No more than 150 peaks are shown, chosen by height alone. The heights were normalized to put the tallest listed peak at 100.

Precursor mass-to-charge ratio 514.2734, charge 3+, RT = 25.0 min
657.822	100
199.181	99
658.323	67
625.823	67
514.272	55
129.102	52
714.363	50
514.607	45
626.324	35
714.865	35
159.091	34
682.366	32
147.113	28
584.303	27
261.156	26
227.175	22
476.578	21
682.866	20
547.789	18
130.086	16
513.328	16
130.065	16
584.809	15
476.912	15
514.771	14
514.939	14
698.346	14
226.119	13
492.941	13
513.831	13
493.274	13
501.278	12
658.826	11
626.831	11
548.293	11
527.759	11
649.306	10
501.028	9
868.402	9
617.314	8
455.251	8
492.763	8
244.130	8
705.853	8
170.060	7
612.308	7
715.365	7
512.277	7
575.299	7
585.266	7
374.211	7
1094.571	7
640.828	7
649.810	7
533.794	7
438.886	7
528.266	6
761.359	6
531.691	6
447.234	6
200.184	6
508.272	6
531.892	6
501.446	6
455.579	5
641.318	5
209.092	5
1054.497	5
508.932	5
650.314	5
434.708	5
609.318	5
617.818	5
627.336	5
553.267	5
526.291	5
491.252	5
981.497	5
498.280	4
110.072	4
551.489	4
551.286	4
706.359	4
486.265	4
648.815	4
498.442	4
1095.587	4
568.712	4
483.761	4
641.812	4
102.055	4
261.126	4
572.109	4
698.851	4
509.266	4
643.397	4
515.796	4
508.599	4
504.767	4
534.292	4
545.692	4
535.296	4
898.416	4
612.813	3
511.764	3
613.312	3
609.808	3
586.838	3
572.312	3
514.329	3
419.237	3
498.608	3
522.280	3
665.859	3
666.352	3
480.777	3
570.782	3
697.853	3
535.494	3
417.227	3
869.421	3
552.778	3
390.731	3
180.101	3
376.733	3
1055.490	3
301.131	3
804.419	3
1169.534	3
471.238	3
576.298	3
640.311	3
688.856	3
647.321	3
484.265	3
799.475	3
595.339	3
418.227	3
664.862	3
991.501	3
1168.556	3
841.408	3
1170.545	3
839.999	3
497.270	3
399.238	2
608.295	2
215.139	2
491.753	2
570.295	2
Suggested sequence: LIM[Oxidation]LRHGEGAWNK (confidence 99%)
Elemental formula: C68H109N21O18S
Precursor mass error: +0.2 ppm
Intensity explained: 74%
Backbone bonds with an ion: 12 of 12
Protein match: Bisphosphoglycerate mutase (BPGM, P07738)
Location: 6-18
Organism: Homo sapiens
Observed mass: 1539.798 Da
Order not shown by the fragments: none
Peak assignments: 102.055 imm E; 110.072 imm H; 129.102 y1-H2O; 130.086 y1-NH3; 147.113 y1; 159.091 imm W; 199.181 a2; 200.184 a2 isotope; 227.175 b2; 244.130 y2-NH3; 261.126 int IM[Oxidation]; 261.156 y2; 301.131 int WN; 374.211 b3; 390.731 b6++; 417.227 int M[Oxidation]LR; 419.237 b7++; 438.886 y11+++; 447.234 y3; 476.578 y12+++; 476.912 y12+++ isotope; 483.761 b8++; 484.265 b8++ isotope; 492.941 precursor-CH4SO+++; 493.274 precursor-CH4SO+++ isotope; 508.272 precursor-H2O+++; 508.599 precursor-NH3+++; 508.932 precursor-NH3+++ isotope; 509.266 precursor-NH3+++ 2nd isotope; 512.277 b9++; 514.272 precursor+++; 514.607 precursor+++ isotope; 514.939 precursor+++ 2nd isotope; 527.759 y9++; 528.266 y9++ isotope; 547.789 b10++; 548.293 b10++ isotope; 575.299 y5; 576.298 y5 isotope; 584.303 y10++; 584.809 y10++ isotope; 625.823 y11-CH4SO++; 626.324 y11-CH4SO++ isotope; 626.831 y11-CH4SO++ 2nd isotope; 627.336 y11-CH4SO++ 3rd isotope; 640.828 b11++; 643.397 b5; 648.815 y11-H2O++; 649.306 y11-NH3++; 649.810 y11-NH3++ isotope; 650.314 y11-NH3++ 2nd isotope; 657.822 y11++; 658.323 y11++ isotope; 658.826 y11++ 2nd isotope; 682.366 y12-CH4SO++; 682.866 y12-CH4SO++ isotope; 688.856 b12-H2O++; 697.853 b12++; 705.853 y12-NH3++; 706.359 y12-NH3++ isotope; 714.363 y12++; 714.865 y12++ isotope; 715.365 y12++ 2nd isotope; 761.359 y7; 898.416 y8; 1094.571 b10

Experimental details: In terms of species, the sample is from Homo sapiens. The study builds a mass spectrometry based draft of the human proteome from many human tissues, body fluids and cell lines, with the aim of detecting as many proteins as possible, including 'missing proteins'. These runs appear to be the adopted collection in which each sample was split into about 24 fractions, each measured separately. Protein cleavage by trypsin. Dissociation method: HCD.